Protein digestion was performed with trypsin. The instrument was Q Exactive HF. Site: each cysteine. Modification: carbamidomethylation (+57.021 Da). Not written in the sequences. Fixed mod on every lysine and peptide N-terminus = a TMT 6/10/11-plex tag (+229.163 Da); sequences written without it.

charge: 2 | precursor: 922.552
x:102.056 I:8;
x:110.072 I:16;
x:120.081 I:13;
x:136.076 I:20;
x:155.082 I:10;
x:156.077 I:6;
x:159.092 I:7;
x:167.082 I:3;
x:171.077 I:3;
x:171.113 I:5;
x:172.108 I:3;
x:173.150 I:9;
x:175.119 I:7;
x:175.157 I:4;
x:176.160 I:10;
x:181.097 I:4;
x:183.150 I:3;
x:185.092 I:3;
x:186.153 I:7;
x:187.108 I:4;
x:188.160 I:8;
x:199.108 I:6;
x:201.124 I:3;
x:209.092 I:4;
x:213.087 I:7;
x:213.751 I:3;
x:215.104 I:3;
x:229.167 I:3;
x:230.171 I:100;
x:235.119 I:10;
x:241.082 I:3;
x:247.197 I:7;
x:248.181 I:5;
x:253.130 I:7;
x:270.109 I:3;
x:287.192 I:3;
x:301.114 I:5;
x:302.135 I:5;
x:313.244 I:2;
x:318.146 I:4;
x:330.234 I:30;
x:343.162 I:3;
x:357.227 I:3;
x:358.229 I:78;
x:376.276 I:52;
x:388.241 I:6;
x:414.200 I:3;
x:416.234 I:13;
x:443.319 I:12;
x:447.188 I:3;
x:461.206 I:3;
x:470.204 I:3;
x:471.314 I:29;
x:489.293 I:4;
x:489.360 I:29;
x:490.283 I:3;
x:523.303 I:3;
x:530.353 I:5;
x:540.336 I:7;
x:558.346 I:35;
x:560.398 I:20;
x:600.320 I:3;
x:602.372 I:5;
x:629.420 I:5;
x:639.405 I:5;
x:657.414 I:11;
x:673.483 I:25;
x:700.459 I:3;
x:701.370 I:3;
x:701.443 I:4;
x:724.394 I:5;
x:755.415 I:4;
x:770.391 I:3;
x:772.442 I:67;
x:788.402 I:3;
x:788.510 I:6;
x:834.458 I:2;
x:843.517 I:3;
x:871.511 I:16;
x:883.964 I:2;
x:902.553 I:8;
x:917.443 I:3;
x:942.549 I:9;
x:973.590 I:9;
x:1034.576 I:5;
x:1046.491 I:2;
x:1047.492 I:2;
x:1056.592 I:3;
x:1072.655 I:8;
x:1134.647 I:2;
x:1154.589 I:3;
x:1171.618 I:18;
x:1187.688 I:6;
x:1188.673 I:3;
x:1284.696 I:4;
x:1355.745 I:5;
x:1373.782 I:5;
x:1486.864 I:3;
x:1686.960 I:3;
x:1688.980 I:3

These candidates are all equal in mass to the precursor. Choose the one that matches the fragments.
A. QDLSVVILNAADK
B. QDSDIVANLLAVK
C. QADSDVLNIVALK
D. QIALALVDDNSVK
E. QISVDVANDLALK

Answer: E

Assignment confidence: 99%
What each peak is:
| m/z | ion |
|---|---|
| 171.11 | int VA |
| 187.11 | int SV |
| 201.12 | int IS |
| 215.10 | int VD |
| 230.17 | cleaved tag |
| 301.11 | int AND |
| 302.14 | int SVD |
| 330.23 | a(1) |
| 343.16 | int NDL |
| 358.23 | b(1) |
| 376.28 | y(1) |
| 414.20 | int ANDL |
| 443.32 | a(2) |
| 471.31 | b(2) |
| 489.36 | y(2) |
| 530.35 | a(3) |
| 540.34 | b(3)-H2O |
| 558.35 | b(3) |
| 560.40 | y(3) |
| 629.42 | a(4) |
| 639.41 | b(4)-H2O |
| 657.41 | b(4) |
| 673.48 | y(4) |
| 755.42 | b(5)-NH3 |
| 772.44 | b(5) |
| 788.51 | y(5) |
| 843.52 | a(6) |
| 871.51 | b(6) |
| 902.55 | y(6) |
| 942.55 | b(7) |
| 973.59 | y(7) |
| 1056.59 | b(8) |
| 1072.66 | y(8) |
| 1154.59 | b(9)-NH3 |
| 1171.62 | b(9) |
| 1187.69 | y(9) |
| 1284.70 | b(10) |
| 1355.75 | b(11) |
| 1373.78 | y(11) |
| 1486.86 | y(12) |